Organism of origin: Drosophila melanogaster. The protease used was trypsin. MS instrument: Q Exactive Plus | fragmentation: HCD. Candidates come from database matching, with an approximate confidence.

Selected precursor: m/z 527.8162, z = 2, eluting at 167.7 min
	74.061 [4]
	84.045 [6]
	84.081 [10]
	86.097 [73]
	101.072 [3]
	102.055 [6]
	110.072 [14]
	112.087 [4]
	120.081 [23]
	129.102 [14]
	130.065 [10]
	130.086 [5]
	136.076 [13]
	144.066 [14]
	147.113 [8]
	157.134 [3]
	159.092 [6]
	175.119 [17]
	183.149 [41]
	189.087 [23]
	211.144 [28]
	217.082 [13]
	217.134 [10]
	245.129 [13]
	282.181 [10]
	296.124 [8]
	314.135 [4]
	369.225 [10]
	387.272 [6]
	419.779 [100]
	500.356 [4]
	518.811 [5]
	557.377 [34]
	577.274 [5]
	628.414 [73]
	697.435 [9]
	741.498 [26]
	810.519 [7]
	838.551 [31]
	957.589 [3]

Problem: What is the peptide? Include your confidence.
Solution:
- DTPLAGLLVR | 0.99

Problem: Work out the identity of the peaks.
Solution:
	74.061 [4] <immonium T>
	84.045 [6] <none>
	84.081 [10] <none>
	86.097 [73] <immonium L/I>
	101.072 [3] <none>
	102.055 [6] <none>
	110.072 [14] <none>
	112.087 [4] <immonium R-17>
	120.081 [23] <none>
	129.102 [14] <none>
	130.065 [10] <none>
	130.086 [5] <none>
	136.076 [13] <none>
	144.066 [14] <none>
	147.113 [8] <none>
	157.134 [3] <none>
	159.092 [6] <none>
	175.119 [17] <y1>
	183.149 [41] <internal PL-28>
	189.087 [23] <a2>
	211.144 [28] <internal PL>
	217.082 [13] <b2>
	217.134 [10] <none>
	245.129 [13] <none>
	282.181 [10] <internal PLA>
	296.124 [8] <b3-18>
	314.135 [4] <b3>
	369.225 [10] <none>
	387.272 [6] <y3>
	419.779 [100] <y8(2+)>
	500.356 [4] <y4>
	518.811 [5] <p-18(2+)>
	557.377 [34] <y5>
	577.274 [5] <none>
	628.414 [73] <y6>
	697.435 [9] <none>
	741.498 [26] <y7>
	810.519 [7] <none>
	838.551 [31] <y8>
	957.589 [3] <none>

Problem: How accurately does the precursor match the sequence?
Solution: The calculated m/z is 527.8164, so the error is -0.4 ppm.

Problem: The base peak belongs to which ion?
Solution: The annotation at m/z 419.779 is y8(2+), which stands for the last 8 residues (PLAGLLVR), charge 2+.

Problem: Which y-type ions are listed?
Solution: y1, y3, y4, y5, y6, y7 and y8.